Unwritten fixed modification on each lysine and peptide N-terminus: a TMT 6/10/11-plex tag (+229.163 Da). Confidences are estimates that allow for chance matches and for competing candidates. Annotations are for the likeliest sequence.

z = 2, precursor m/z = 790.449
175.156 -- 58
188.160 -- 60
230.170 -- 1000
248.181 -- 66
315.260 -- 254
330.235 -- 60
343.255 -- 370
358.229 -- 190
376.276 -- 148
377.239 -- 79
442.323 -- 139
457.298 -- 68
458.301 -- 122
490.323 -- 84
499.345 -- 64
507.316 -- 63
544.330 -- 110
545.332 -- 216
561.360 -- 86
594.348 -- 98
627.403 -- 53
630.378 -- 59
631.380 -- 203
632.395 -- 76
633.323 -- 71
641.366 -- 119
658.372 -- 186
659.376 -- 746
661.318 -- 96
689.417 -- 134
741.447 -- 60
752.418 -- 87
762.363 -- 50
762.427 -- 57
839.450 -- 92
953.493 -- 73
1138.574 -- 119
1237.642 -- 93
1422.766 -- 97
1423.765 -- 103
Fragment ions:
m/z 230.170: whole tag
m/z 343.255: b1
m/z 315.260: a1
m/z 376.276: y1
m/z 442.323: b2
m/z 1138.574: y9
m/z 594.348: y3
m/z 1237.642: y10
m/z 839.450: y6
m/z 752.418: y5
m/z 953.493: y7
m/z 499.345: b3
m/z 507.316: y2
m/z 741.447: b5
m/z 627.403: b4
Suggested sequence: IVGQNSGTSMK
Confidence in the match: confident, 99%
Formula: C61[13C]8H120N16[15N]2O21S
Calculated monoisotopic mass: 1578.8805 Da
Explained intensity: 46%
Bonds covered: 9 of 10
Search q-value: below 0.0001
Protein: Threonine synthase-like 1 (THNSL1, Q8IYQ7)
Protein positions: 173-183
Stretches of unproven order: G7-T8

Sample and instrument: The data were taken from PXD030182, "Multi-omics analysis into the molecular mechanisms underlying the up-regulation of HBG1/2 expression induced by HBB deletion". Origin (species): Homo sapiens. The sample: strain: HUDEP2; material: cells; mixed conditions: wild type and HBB knockout. Proteins were digested with trypsin. Fragmentation: HCD; instrument: LTQ Orbitrap.